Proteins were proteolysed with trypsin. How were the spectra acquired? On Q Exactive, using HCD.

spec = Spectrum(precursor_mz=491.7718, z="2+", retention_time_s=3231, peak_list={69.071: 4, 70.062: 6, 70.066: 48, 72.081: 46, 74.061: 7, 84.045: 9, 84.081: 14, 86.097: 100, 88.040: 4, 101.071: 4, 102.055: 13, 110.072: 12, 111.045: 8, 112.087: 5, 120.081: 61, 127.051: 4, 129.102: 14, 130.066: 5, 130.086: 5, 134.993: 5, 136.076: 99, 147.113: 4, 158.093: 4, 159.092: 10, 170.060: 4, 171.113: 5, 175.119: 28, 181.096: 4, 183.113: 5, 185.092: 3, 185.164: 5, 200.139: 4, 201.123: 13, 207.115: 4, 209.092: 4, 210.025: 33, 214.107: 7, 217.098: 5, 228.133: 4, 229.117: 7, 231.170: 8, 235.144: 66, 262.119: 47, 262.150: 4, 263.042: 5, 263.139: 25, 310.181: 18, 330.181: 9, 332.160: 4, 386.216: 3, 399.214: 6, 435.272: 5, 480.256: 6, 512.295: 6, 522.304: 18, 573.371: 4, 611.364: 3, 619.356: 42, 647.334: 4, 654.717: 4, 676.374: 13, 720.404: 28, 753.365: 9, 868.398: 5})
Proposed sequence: YVTPSFLR [95%]
Calculated mass: 981.5284 Da; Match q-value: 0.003
Fragment ions: 86.097: immonium L/I, 136.076: immonium Y, 235.144: a2, 120.081: immonium F, 70.066: immonium P, 72.081: immonium V, 619.356: y5, 175.119: y1, 720.404: y6, 263.139: b2, 522.304: y4, 310.181: y5++, 201.123: int. VT, 74.061: immonium T, 183.113: int. VT-H2O, 112.087: immonium R-NH3, 435.272: y3, 332.160: int. PSF, 158.093: y1-NH3, 185.092: int. PS